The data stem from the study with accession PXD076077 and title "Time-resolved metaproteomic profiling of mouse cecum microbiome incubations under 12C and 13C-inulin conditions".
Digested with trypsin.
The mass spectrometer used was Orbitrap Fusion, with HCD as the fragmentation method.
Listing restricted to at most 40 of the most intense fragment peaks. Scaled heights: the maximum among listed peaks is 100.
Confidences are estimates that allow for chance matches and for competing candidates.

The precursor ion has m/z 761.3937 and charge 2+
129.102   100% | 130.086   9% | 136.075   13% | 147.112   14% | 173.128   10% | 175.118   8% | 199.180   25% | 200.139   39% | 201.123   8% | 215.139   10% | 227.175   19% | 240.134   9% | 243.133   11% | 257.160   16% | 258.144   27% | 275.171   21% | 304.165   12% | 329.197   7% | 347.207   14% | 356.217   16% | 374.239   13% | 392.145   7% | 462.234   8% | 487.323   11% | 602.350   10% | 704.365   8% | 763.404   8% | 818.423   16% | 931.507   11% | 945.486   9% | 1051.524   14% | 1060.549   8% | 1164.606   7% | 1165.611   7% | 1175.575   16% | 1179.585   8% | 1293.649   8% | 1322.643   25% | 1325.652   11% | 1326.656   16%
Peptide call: AKFDELTDDLVQK
Probability: 99%
Chemical formula: C67H108N16O24
Monoisotopic mass: 1520.7722 Da
Error: +0.4 ppm
Bond coverage: 10 of 12
Order taken from the database: A1-K2, T7-D8
Assigned peaks: 147.112 = y1; 275.171 = y2; 374.239 = y3; 487.323 = y4; 602.350 = y5; 818.423 = y7; 931.507 = y8; 1060.549 = y9; 1175.575 = y10; 1322.643 = y11; 200.139 = b2; 347.207 = b3; 462.234 = b4; 704.365 = b6; 129.102 = y1-18; 130.086 = y1-17; 257.160 = y2-18; 258.144 = y2-17; 329.197 = b3-18; 215.139 = internal LT; 243.133 = internal EL; 392.145 = internal FDE